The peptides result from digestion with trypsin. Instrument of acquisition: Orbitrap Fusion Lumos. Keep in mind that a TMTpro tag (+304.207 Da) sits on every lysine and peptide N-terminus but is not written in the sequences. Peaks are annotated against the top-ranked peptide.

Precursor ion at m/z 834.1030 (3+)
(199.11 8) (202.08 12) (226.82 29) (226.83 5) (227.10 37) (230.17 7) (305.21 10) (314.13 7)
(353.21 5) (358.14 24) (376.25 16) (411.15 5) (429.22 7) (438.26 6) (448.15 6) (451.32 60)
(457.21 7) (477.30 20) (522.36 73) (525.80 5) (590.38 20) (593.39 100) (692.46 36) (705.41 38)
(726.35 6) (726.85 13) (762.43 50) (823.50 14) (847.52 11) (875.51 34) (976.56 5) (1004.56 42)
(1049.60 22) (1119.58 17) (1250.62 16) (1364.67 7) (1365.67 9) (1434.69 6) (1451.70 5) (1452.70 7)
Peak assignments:
ion	m/z
y1	451.32
y2	522.36
y3	593.39
y4	692.46
y5	823.50
y7	1049.60
b1	376.25
b2	477.30
b3	590.38
b4	705.41
b5	762.43
b6	875.51
b7	1004.56
b8	1119.58
b9	1250.62
b10	1364.67
b11	1451.70
a6	847.52
a7	976.56
internal-PE-CO	199.11
internal-NS	202.08
internal-PE	227.10
internal-SPE	314.13
internal-PEM	358.14
internal-N(+0.98)MNS	448.15
internal-PEMV	457.21
whole tag	305.21
b10 13C	1365.67
b11 13C	1452.70
Match: ATIDGLEN(+0.98)MNSPEMVAAK
Estimated confidence: 99%
Theoretical neutral mass: 2499.2846 Da
Bonds covered: 16 of 17
Order not fixed by the main ion series: P12-E13